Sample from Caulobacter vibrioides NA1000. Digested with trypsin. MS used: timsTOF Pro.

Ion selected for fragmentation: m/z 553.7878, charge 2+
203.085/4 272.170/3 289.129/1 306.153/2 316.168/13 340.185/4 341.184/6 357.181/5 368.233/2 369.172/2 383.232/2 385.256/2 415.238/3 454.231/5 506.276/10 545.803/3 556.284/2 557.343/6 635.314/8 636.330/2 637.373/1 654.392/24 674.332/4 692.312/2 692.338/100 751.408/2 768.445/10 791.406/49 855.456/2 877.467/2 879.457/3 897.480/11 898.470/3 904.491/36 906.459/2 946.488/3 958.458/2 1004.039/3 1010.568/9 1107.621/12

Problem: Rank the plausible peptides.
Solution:
  AMLVGESLMR: 99%

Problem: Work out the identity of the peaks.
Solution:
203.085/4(b2) 272.170/3(unknown) 289.129/1(y2-NH3) 306.153/2(unknown) 316.168/13(b3) 340.185/4(unknown) 341.184/6(unknown) 357.181/5(unknown) 368.233/2(unknown) 369.172/2(unknown) 383.232/2(unknown) 385.256/2(unknown) 415.238/3(b4) 454.231/5(unknown) 506.276/10(y4) 545.803/3(unknown) 556.284/2(unknown) 557.343/6(unknown) 635.314/8(y5) 636.330/2(unknown) 637.373/1(unknown) 654.392/24(unknown) 674.332/4(y6-H2O) 692.312/2(unknown) 692.338/100(y6) 751.408/2(unknown) 768.445/10(unknown) 791.406/49(y7) 855.456/2(unknown) 877.467/2(unknown) 879.457/3(unknown) 897.480/11(unknown) 898.470/3(unknown) 904.491/36(y8) 906.459/2(unknown) 946.488/3(unknown) 958.458/2(unknown) 1004.039/3(unknown) 1010.568/9(unknown) 1107.621/12(unknown)

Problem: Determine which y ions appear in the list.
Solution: y4, y5, y6, y7 and y8.

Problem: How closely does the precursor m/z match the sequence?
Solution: Expected m/z 553.7885; deviation -1.2 ppm.

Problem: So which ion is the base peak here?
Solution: At m/z 692.338 the ion is y6, which denotes the last 6 residues (GESLMR), charge 1+.